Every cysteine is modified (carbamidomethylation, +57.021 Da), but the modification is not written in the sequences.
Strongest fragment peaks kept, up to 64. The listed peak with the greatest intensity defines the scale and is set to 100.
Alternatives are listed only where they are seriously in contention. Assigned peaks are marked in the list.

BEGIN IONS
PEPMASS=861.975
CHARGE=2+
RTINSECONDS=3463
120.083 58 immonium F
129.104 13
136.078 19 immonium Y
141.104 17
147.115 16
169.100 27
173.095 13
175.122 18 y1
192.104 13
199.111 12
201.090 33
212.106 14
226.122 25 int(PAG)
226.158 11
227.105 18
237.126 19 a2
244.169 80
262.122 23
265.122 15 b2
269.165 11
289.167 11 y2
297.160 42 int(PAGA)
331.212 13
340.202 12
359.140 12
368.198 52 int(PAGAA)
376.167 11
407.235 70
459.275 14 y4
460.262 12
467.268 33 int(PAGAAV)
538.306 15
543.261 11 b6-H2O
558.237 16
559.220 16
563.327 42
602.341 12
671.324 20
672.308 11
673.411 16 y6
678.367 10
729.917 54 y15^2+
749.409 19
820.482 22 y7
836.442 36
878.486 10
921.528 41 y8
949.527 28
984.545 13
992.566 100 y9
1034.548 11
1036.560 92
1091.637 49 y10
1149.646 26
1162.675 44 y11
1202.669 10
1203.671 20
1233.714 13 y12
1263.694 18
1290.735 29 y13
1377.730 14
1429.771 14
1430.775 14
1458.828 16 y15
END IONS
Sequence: YTPAGAAVATFTLAVNR
Confidence: firm, 99%
Calculated monoisotopic mass: 1721.9101 Da
Intensity explained: 44%
Backbone bonds with an ion: 12 of 16
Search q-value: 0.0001
Species: Brochothrix thermosphacta
Measured neutral mass: 1721.935 Da
Probable second peptide in the scan: EAFNNLSLSWGVYPK (2+, m/z 862.94): y1 = 147.12, b2 = 201.09, y2 = 244.17, y3 = 407.24, y5 = 563.33, y6 = 749.41, y7 = 836.44, y8 = 949.53, y9 = 1036.56, y10 = 1149.65, y11 = 1263.69, y12 = 1377.73

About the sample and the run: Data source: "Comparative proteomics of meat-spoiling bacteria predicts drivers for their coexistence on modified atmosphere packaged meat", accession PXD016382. Recorded for this sample: material: bacterial cells; medium: meat simulation medium; time: exponential growth phase. Digestion was done with trypsin. The measurements used Q Exactive HF-X as the mass spectrometer and HCD for fragmentation.